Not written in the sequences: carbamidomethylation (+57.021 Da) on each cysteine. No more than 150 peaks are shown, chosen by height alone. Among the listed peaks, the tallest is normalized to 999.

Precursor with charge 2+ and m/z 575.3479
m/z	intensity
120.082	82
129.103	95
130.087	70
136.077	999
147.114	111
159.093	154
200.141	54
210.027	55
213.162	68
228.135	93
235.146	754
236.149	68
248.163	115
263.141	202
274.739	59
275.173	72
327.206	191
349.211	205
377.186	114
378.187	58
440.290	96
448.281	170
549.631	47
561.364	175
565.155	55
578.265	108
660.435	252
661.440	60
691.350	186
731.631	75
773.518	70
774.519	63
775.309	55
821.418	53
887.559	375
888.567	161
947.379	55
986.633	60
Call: YVNLVIVTTK (prob. 0.99)
Calculated mass: 1148.6805 Da
Mass error: +0.6 ppm
Bond coverage: 9 of 9
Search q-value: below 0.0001
Protein match: Protein 4.1 homolog isoform X1 (LOC113494423, A0A7E5VJS5)
Organism: Trichoplusia ni
Measured neutral mass: 1148.681 Da
Interpreted peaks:
y1+ +K	147.114
y2+ +T	248.163
y3+ +T	349.211
y4+ +V	448.281
y5+ +I	561.364
y6+ +V	660.435
y7+ +L	773.518
y8+ +N	887.559
y9+ +V	986.633
b2+ +YV	263.141
b3+ +N	377.186
y1-H2O+	129.103
y1-NH3+	130.087
a2+	235.146
int NL-CO	200.141
int LV	213.162
int NL	228.135
int VNL	327.206
int NLVI	440.290
imm(Y)	136.077
a2+ isotope	236.149
b3+ isotope	378.187
y6+ isotope	661.440
y7+ isotope	774.519
y8+ isotope	888.567

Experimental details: This one is from Trichoplusia ni. Sample details: strain: High Five cells; material: purified recombinant human UBR4/KCMF1/CALM1 complex with copurified insect proteins; extract: HisTrap affinity and size-exclusion purification. Proteolysis: trypsin. Mass spectrometer Orbitrap Exploris 480, fragmentation HCD.